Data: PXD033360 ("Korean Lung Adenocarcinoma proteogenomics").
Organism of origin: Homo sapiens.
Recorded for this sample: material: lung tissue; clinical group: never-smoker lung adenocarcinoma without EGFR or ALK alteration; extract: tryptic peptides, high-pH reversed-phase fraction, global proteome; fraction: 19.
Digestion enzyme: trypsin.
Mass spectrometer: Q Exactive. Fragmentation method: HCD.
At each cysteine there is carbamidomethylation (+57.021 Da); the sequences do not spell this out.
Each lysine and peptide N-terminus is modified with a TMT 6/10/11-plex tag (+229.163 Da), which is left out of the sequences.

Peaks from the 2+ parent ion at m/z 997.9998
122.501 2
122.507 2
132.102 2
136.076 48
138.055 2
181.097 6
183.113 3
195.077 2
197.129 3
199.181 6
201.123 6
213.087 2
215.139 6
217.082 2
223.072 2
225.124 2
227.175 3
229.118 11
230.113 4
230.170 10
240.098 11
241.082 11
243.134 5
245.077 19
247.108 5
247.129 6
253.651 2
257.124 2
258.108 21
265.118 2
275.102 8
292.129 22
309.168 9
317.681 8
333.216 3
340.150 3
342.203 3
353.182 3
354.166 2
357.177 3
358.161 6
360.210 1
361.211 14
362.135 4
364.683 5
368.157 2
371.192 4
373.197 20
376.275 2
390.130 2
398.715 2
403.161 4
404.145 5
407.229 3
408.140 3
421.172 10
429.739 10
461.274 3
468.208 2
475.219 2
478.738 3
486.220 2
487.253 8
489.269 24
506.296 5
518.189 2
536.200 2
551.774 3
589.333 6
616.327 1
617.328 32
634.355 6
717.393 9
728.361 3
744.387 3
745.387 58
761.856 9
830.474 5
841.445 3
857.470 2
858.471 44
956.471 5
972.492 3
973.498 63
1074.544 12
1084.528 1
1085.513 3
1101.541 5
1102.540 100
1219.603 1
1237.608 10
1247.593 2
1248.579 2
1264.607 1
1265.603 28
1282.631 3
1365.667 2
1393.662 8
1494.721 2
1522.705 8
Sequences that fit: {"MQQQLDEYQELLDI": "99%"}
Mods: only the fixed ones
Calculated mass: 1993.9869 Da
Bonds covered: 13 of 13
Termini: one end was not made by the enzyme
Residues whose order the peaks leave open: none
Labelled peaks: 132.102: y(1); 247.129: y(2); 360.210: y(3); 361.211: b(1); 489.269: b(2); 617.328: b(3); 745.387: b(4); 858.471: b(5); 973.498: b(6); 1102.540: b(7); 1265.603: b(8); 1393.662: b(9); 1522.705: b(10); 229.118: y(2)-H2O; 342.203: y(3)-H2O; 728.361: b(4)-NH3; 841.445: b(5)-NH3; 956.471: b(6)-NH3; 1084.528: b(7)-H2O; 1085.513: b(7)-NH3; 1247.593: b(8)-H2O; 1248.579: b(8)-NH3; 333.216: a(1); 461.274: a(2); 589.333: a(3); 717.393: a(4); 830.474: a(5); 1074.544: a(7); 1237.608: a(8); 1365.667: a(9); 199.181: internal-LL-CO; 215.139: internal-EL-CO; 217.082: internal-DE-CO; 225.124: internal-EL-H2O; 227.175: internal-LL; 230.113: internal-QE-CO; 240.098: internal-QE-H2O; 243.134: internal-EL; 245.077: internal-DE; 257.124: internal-QQ; 258.108: internal-QE; 292.129: internal-YQ; 340.150: internal-LDE-H2O; 353.182: internal-QEL-H2O; 357.177: internal-QLD; 358.161: internal-LDE; 371.192: internal-QEL; 390.130: internal-DEY-H2O; 403.161: internal-EYQ-H2O; 408.140: internal-DEY; 421.172: internal-EYQ; 486.220: internal-QLDE; 536.200: internal-DEYQ; 136.076: imm(Y); 230.170: tag ion